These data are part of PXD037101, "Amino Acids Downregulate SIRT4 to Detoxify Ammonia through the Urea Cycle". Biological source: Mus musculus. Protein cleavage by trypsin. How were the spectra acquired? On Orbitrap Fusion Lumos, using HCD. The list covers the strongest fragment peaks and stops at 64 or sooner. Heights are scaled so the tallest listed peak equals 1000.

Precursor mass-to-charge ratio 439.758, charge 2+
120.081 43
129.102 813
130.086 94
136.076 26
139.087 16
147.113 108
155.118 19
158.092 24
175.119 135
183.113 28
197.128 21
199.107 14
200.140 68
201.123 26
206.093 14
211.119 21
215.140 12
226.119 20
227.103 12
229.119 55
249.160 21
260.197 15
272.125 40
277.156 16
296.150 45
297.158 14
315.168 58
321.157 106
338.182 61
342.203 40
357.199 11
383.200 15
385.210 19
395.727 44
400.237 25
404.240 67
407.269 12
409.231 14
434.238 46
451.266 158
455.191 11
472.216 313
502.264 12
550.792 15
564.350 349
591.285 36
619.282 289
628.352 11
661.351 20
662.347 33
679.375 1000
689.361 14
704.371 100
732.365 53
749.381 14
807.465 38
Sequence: AKDILYR
Certainty: weak
Could also be: AKDLLYR (weak)
Mass alone cannot separate the I and L versions.
Observed mass: 877.501 Da
Identified fragments (first sequence):
136.076 immonium Y
158.092 y1-17
175.119 y1
183.113 b2-17
200.140 b2
201.123 internal DI-28
229.119 internal DI
249.160 internal LY-28
277.156 internal LY
297.158 b3-18
315.168 b3
321.157 y2-17
338.182 y2
342.203 internal DIL
395.727 y6-17(2+)
404.240 y6(2+)
434.238 y3-17
451.266 y3
564.350 y4
662.347 y5-17
679.375 y5
807.465 y6